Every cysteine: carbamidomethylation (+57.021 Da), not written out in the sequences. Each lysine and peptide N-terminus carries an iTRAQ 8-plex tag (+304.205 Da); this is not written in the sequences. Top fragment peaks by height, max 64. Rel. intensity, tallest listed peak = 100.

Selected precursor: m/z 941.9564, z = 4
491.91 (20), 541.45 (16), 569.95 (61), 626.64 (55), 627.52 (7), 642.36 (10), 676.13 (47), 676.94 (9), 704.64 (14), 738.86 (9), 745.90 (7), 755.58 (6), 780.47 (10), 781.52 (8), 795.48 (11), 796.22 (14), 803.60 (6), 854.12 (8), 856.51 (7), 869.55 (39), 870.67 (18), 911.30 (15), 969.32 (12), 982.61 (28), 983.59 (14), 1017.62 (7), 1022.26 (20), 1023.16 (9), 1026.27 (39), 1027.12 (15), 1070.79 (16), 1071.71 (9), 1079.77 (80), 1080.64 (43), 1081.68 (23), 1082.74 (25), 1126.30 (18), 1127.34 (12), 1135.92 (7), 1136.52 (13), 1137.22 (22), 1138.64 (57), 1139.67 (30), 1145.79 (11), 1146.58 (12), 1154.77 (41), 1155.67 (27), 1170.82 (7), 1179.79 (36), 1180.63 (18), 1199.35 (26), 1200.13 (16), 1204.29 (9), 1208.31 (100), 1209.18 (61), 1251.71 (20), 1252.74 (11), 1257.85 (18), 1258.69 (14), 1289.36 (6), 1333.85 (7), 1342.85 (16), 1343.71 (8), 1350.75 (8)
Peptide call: SSYLNIVGLVGSIDNDFCGTDM(+31.99)TIGTDSALHR
Confidence: 35%
Observed mass: 3763.796 Da
Peak labels:
mz,ion
569.95,b8(2+)
626.64,b9(2+)
642.36,b3
755.58,b4
856.51,y8
869.55,b5
870.67,b5 isotope
982.61,b6
983.59,b6 isotope
1022.26,y18(2+)
1079.77,y19(2+)
1135.92,y20(2+)
1138.64,b8
1139.67,b8 isotope
1179.79,y21(2+)
1208.31,y22(2+)
1251.71,b9
1252.74,b9 isotope
1257.85,y23(2+) or b21-H2O(2+)
1342.85,y25(2+)
1350.75,b10

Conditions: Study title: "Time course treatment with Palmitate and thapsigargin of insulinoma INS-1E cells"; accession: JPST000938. Taxonomy: Rattus rattus. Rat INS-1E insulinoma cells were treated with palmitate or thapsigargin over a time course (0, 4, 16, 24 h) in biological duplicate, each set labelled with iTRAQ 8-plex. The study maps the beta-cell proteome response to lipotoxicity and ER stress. Conditions of this sample: material: INS-1E insulinoma cells; strain: INS-1E. The protease here was trypsin. Setup: LTQ Orbitrap Velos, CID. Fragments were measured at unit resolution, so match them within 0.5 m/z.